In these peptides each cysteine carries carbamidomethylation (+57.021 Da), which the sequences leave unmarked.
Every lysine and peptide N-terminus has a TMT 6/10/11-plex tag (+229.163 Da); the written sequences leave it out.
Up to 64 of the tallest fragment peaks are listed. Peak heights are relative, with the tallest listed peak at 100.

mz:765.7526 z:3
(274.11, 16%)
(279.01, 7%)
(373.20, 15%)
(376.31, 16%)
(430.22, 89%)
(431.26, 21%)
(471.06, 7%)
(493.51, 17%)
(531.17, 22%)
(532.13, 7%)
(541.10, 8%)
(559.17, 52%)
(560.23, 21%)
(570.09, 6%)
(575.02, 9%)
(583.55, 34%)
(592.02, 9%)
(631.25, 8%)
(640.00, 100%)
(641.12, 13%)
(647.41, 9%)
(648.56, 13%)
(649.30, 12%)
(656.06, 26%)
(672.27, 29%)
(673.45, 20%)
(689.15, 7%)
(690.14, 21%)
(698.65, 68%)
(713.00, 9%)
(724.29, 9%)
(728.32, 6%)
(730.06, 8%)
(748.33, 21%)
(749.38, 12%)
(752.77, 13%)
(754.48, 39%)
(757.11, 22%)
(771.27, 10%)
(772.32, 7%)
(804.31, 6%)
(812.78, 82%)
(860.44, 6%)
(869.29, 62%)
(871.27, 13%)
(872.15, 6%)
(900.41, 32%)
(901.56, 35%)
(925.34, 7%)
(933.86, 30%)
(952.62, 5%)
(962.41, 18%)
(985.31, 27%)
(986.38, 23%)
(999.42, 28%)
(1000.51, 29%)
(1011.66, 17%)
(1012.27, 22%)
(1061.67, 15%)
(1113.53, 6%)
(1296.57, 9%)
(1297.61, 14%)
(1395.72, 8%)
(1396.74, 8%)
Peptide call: SVDPENNPTLVEVLEGVVR (high, 99%)
Mods: only the fixed ones; Molecular formula: C97[13C]4H168N25[15N]O34; Calculated mass: 2294.2321 Da; Share of listed intensity explained: 64%; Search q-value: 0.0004; Protein: Transportin-3 (TNPO3, Q9Y5L0); Protein positions: 450-468; Order taken from the database: S1-D3, P4-N6, P8-T9, V18-R19
Peak labels: 640.00 is b(10)-H2O(2+) | 430.22 is y(4) | 812.78 is b(13)(2+) | 698.65 is b(11)(2+) | 869.29 is b(14)(2+) | 559.17 is y(5) | 900.41 is y(8) | 933.86 is b(15)(2+) | 672.27 is y(6) | 999.42 is y(9) | 985.31 is b(7) | 656.06 is y(12)(2+) | 531.17 is b(3) | 560.23 is y(5)+i | 431.26 is y(4)+i | 962.41 is b(16)(2+) | 1011.66 is b(17)(2+) | 274.11 is y(2) | 373.20 is y(3) | 871.27 is b(6) | 648.56 is b(10)(2+) | 771.27 is y(7) | 713.00 is y(13)(2+) | 592.02 is b(9)(2+) | 1296.57 is b(10) | 541.10 is y(5)-H2O | 1396.74 is b(11)+i | 1395.72 is b(11) | 532.13 is b(3)+i | 689.15 is b(11)-H2O(2+) | 872.15 is b(6)+i

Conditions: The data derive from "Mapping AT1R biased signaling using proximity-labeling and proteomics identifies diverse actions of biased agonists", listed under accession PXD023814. Sample: Homo sapiens. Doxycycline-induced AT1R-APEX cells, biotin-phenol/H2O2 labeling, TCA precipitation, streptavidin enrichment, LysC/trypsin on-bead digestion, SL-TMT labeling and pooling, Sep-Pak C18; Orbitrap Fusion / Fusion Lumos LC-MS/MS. Conditions of this sample: material: cells (streptavidin-enriched proximity-labeled proteins); genotype: doxycycline-inducible AT1R-APEX overexpression; extract: biotin-streptavidin enrichment; method: TMT multiplexed labeling, Orbitrap. The digestion used trypsin. Ion dissociation was performed by CID. MS2 resolution: low (0.5 m/z tolerance).